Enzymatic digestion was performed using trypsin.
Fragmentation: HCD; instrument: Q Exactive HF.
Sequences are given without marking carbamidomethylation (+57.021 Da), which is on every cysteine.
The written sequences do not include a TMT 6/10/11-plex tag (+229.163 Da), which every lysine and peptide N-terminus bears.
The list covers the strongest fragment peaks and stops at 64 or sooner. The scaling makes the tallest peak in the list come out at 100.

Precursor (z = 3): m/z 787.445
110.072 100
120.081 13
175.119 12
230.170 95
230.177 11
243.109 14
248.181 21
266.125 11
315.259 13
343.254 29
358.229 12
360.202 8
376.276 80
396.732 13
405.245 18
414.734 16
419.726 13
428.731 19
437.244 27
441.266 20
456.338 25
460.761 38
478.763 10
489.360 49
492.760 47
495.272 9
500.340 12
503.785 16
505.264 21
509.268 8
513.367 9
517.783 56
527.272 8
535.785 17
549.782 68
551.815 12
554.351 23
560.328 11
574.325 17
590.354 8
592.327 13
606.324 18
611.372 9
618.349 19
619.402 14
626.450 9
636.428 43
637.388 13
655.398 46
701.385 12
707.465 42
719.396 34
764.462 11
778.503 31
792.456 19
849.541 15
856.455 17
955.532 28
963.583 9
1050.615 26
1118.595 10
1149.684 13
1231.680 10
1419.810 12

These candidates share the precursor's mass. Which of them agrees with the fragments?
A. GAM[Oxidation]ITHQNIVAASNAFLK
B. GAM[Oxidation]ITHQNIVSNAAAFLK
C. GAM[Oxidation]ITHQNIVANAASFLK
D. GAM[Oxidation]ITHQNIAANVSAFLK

The answer is B.

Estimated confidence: 99%
Fragment assignments: 110.072 Imm-H | 120.081 Imm-F | 230.170 tag ion | 243.109 internal QN | 266.125 internal HQ | 358.229 b2 | 376.276 y1 | 419.726 b6-H2O 2+ | 428.731 b6 2+ | 441.266 b3-CH4SO | 489.360 y2 | 492.760 b7 2+ | 505.264 b3 | 549.782 b8 2+ | 554.351 b4-CH4SO | 590.354 a4 | 606.324 b9 2+ | 618.349 b4 | 619.402 y3-NH3 | 636.428 y3 | 655.398 b5-CH4SO | 701.385 b5-H2O | 707.465 y4 | 719.396 b5 | 778.503 y5 | 792.456 b6-CH4SO | 849.541 y6 | 856.455 b6 | 963.583 y7 | 1050.615 y8 | 1149.684 y9